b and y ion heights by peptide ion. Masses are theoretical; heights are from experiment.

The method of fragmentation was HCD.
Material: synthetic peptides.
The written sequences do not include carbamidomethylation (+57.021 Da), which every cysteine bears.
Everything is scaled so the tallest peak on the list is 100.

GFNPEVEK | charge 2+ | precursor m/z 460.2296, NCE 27
147.113:5% y1
205.097:39% b2
276.155:6% y2
301.163:11% y5^2+
319.140:8% b3
358.185:11% y6^2+
375.224:11% y3
504.266:6% y4
601.319:100% y5
715.362:78% y6

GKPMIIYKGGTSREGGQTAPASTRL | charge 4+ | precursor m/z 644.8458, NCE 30
186.124:27% b2
322.690:19% y6^2+
476.283:2% y4
527.301:1% b5
547.320:4% y5
591.978:2% y18^3+
621.324:2% b18^3+
640.385:1% b6
644.373:35% y6
645.004:1% b19^3+
684.027:4% y20^3+
715.410:1% y7
715.871:2% y14^2+
721.722:7% y21^3+
765.402:5% y22^3+
766.395:2% y15^2+
788.419:2% b15^2+
794.906:4% y16^2+
797.753:100% y23^3+
803.448:2% b7
816.457:1% y8
823.416:25% y17^2+
880.959:1% b17^2+
887.464:8% y18^2+
931.483:2% b18^2+
967.002:4% b19^2+
968.995:9% y19^2+
1025.537:5% y20^2+
1082.079:2% y21^2+

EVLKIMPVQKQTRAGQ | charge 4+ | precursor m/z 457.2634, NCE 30
147.076:10% y1
229.118:2% b2
371.544:9% y10^3+
394.722:4% y7^2+
431.236:3% y4
458.752:11% y8^2+
495.617:4% y13^3+
508.286:11% y9^2+
532.284:10% y5
556.812:100% y10^2+
583.381:2% b5
622.332:7% y11^2+
660.342:16% y6
678.874:7% y12^2+
698.405:2% b12^2+
714.422:1% b6
742.922:2% y13^2+
788.437:12% y7
916.496:10% y8
1015.564:2% y9

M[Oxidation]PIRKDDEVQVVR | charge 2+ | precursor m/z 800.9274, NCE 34
175.119:75% y1
245.095:4% b2
274.187:6% y2
358.180:6% b3
373.256:8% y3
501.314:8% y4
514.281:4% b4
550.774:4% b9^2+
600.383:33% y5
614.803:17% b10^2+
622.341:8% y10^2+
664.337:12% b11^2+
678.883:4% y11^2+
727.410:29% y12^2+
729.425:100% y6
757.403:21% b6
844.452:52% y7
872.429:29% b7
959.479:21% y8
1001.472:6% b8
1087.574:33% y9
1426.736:6% b12

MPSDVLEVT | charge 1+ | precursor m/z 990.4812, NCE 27
219.134:3% y2
316.133:5% b3
431.159:38% b4
530.228:60% b5
643.312:53% b6
772.355:100% b7
859.441:6% y8
871.423:63% b8

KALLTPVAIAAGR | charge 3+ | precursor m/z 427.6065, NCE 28
175.119:11% y1
187.611:2% y4^2+
232.140:9% y2
244.153:10% y5^2+
279.672:4% y6^2+
303.178:39% y3
312.708:5% b6^2+
362.242:6% b7^2+
374.215:100% y4
377.732:10% y8^2+
397.760:9% b8^2+
426.307:7% b4
487.299:45% y5
527.355:44% b5
558.336:78% y6
624.408:8% b6
657.404:8% y7
723.476:30% b7
754.457:3% y8
794.513:42% b8
907.598:5% b9

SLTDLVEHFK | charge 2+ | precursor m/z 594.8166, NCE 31
147.113:49% y1
201.123:78% b2
294.181:26% y2
302.171:14% b3
386.721:5% y6^2+
417.198:11% b4
431.240:21% y3
444.235:16% y7^2+
494.759:43% y8^2+
530.282:8% b5
551.301:13% y9^2+
560.283:31% y4
659.351:43% y5
772.435:31% y6
887.462:45% y7
895.452:6% b8
988.510:100% y8